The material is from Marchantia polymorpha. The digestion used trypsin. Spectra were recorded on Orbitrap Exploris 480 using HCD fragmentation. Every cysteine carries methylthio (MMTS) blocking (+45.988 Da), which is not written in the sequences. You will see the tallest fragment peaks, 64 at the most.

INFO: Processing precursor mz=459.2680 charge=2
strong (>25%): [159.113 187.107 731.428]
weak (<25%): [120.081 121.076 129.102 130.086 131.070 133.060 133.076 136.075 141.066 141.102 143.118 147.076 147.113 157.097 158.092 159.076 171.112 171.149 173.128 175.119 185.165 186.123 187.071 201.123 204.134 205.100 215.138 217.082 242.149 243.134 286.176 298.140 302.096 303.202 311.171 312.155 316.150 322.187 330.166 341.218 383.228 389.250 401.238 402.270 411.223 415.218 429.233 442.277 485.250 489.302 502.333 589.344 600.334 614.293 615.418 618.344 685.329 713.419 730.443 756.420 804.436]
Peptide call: SVLESVVGK, 0.99
Modified residues: none | Molecular formula: C40H72N10O14 | Calculated monoisotopic mass: 916.5229 Da | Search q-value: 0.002 | Residues the ladder does not order: S1-V2
Marked peaks: 147.113 (y1 +K) | 204.134 (y2 +G) | 303.202 (y3 +V) | 402.270 (y4 +V) | 489.302 (y5 +S) | 618.344 (y6 +E) | 731.428 (y7 +L) | 187.107 (b2 +SV) | 429.233 (b4 +LE) | 129.102 (y1-H2O) | 130.086 (y1-NH3) | 186.123 (y2-H2O) | 286.176 (y3-NH3) | 600.334 (y6-H2O) | 713.419 (y7-H2O) | 411.223 (b4-H2O) | 159.113 (a2) | 401.238 (a4) | 157.097 (int VG) | 215.138 (int LE-CO) | 217.082 (int ES) | 243.134 (int LE) | 298.140 (int ESV-H2O) | 312.155 (int LES-H2O) | 316.150 (int ESV) | 330.166 (int LES) | 415.218 (int ESVV)